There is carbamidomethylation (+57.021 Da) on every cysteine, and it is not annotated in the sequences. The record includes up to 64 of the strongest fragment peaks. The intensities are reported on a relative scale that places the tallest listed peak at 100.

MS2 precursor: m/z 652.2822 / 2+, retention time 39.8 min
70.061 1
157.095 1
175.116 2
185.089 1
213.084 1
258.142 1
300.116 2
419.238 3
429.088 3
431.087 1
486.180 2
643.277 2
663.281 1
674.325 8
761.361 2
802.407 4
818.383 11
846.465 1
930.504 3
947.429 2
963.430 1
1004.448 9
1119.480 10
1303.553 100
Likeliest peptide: SPDGEGSPTWDR
ID confidence: 99%
Also possible: none found
Molecular formula: C54H78N16O22
Mass error: +1.7 ppm
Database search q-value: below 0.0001
From protein: Small ribosomal subunit protein uS10 (rps10, A0A1N5VIN3)
Protein positions: 54-65
Neutral mass: 1302.550 Da
Order taken from the database: S1-P2, P8-D11
Annotated peaks: 157.10 (a2) | 175.12 (y1) | 185.09 (b2) | 300.12 (b3) | 486.18 (b5) | 643.28 (precursor-H2O 2+) | 674.33 (y5) | 761.36 (y6) | 818.38 (y7) | 947.43 (y8) | 1004.45 (y9) | 1119.48 (y10) | 1303.55 (precursor)

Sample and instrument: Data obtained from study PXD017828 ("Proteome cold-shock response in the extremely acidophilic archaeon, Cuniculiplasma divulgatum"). The sample under study is from Cuniculiplasma divulgatum. Experimental condition: strain: S5 (JCM 30642T); material: cells; medium: modified DSMZ medium 88. Protease: trypsin.